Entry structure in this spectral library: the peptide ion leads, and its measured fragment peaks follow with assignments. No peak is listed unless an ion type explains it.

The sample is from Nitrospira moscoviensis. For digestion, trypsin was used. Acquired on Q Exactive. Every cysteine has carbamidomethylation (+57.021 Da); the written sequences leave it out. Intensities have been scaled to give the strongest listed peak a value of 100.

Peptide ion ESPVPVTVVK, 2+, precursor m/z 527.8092
74.060:17 imm. T
84.045:18 imm. E-18
84.081:16 imm. K-17
102.055:10 a1
129.102:23 y1-18
130.086:10 y1-17
147.112:18 y1
189.086:21 a2
199.070:16 b2-18
217.081:8 b2
246.180:10 y2
296.123:28 b3-18
321.712:23 y6^2+
446.294:14 y4
642.416:100 y6
Match confidence: 99%

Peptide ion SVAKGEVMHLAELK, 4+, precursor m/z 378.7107
110.071:27 imm. H
129.102:100 y1-18
130.085:16 y1-17
147.112:18 y1
159.112:75 a2
187.107:6 b2
260.195:16 y2
286.138:6 int(GEV)
314.171:6 int(LAE)
418.219:5 b12^3+
460.275:8 y4
563.795:8 y10^2+
573.354:6 y5
710.411:7 y6
Match confidence: 99%

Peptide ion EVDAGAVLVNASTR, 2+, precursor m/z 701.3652
175.118:59 y1
201.123:72 a2
326.133:58 b3-18
454.186:30 b5-18
629.334:29 y6-18
647.343:56 y6
760.422:97 y7
859.490:55 y8
930.523:25 y9
987.563:100 y10
1173.603:42 y12
Match confidence: 99%